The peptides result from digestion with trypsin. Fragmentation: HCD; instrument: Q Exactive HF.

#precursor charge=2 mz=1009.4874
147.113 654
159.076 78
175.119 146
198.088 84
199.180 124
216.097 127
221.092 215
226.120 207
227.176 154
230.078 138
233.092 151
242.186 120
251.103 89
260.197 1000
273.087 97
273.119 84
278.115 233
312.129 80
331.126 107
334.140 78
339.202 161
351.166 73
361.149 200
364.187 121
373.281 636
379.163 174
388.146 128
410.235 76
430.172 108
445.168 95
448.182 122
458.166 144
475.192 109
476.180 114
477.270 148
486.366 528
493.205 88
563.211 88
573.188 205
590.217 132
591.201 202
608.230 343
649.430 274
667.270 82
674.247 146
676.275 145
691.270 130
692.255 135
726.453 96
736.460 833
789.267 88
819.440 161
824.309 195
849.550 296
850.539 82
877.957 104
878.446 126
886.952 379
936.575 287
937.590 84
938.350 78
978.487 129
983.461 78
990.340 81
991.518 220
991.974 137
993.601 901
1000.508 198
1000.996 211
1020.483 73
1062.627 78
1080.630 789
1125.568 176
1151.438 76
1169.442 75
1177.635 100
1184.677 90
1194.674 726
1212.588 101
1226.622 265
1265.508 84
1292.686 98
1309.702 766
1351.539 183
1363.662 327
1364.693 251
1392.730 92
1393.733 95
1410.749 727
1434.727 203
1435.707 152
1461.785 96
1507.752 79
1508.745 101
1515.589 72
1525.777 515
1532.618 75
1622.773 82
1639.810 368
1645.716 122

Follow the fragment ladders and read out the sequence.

The precursor, m/z 1009.4874 with charge state 2+, has neutral mass 2016.960 Da.

The y-ion series, read from the C-terminus, with a start of 19.018 (water plus a proton):
y1 147.113: +128.095 = K
y2 260.197: +113.084 = L/I
y3 373.281: +113.084 = L/I
y4 486.366: +113.085 = L/I
y5 649.430: +163.064 = Y
y6 736.460: +87.030 = S
y7 849.550: +113.090 = L/I
y8 936.575: +87.025 = S
y9 993.601: +57.026 = G
y10 1080.630: +87.029 = S
y11 1194.674: +114.044 = N
y12 1309.702: +115.028 = D
y13 1410.749: +101.047 = T
y14 1525.777: +115.028 = D
y15 1639.810: +114.033 = N
Subtracting the last y ion from MH+: 378.16 = unidentified residues

b-ion ladder, read starting at the N-terminus, from a single proton (1.007):
b2 221.092: +220.085 = a gap consistent with G + Y
b3 278.115: +57.023 = G
b4 379.163: +101.048 = T
b5 493.205: +114.042 = N
b6 608.230: +115.025 = D
b8 824.309: +216.079 = a gap consistent with C + L/I, or D + T, or E + S
b9 938.350: +114.041 = N
b(n) 1169.442: +231.092 = a gap consistent with C + K
b(n) 1532.618: +363.176 = unidentified residues

Sequence with mass gaps: <220.085>GTNDTDNSGSLSYLLLK. Mass does not tell L from I, so L stands for either.

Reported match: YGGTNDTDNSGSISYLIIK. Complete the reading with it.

YG accounts for the 220.085 gap (calc. 220.085).
Peptide mass: 2016.964 Da (calculated).

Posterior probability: 98%
Peak identities:
147.113,y1
159.076,internal GT
198.088,internal TN-18
199.180,internal LI-28
216.097,internal TN
221.092,b2
227.176,internal LI
230.078,internal ND
233.092,internal SY-18
242.186,y2-18
251.103,internal SY
260.197,y2
273.119,internal GTN
278.115,b3
331.126,internal TND
351.166,a4
361.149,b4-18
364.187,internal ISY
373.281,y3
379.163,b4
388.146,internal GTND
475.192,b5-18
476.180,b5-17
477.270,internal ISYL
486.366,y4
493.205,b5
590.217,b6-18
591.201,b6-17
608.230,b6
649.430,y5
691.270,b7-18
692.255,b7-17
736.460,y6
824.309,b8
849.550,y7
936.575,y8
938.350,b9
993.601,y9
1062.627,y10-18
1080.630,y10
1169.442,b12
1194.674,y11
1292.686,y12-17
1309.702,y12
1351.539,b14-18
1392.730,y13-18
1393.733,y13-17
1410.749,y13
1508.745,y14-17
1515.589,b15-17
1525.777,y14
1532.618,b15
1639.810,y15